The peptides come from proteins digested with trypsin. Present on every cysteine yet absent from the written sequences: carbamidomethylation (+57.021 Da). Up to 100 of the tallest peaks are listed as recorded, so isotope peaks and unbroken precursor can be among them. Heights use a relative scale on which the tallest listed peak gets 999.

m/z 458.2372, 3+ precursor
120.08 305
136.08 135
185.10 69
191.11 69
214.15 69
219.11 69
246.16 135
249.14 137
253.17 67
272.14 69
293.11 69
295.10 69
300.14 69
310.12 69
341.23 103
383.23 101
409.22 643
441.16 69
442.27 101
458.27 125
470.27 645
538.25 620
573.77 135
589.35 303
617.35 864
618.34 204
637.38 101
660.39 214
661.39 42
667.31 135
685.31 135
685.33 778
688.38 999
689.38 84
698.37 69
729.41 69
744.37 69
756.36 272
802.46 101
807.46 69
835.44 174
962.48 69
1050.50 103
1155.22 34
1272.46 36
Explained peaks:
246.16  y2
409.22  y3
538.25  y4
685.33  y5
756.36  y6
341.23  b3
470.27  b4
617.35  b5
688.38  b6
835.44  b7
667.31  y5-H2O
253.17  b2-NH3
589.35  a5
293.11  internal EY
120.08  immonium F
136.08  immonium Y
689.38  b6 M+1
Proposed sequence: RIAEFAFEYAR
Confidence: firm
PTMs: none; Molecular formula: C64H93N17O17; Monoisotopic mass: 1371.6935 Da; Precursor mass error: -2.7 ppm; Explained intensity: 71%; Bonds covered: 7 of 10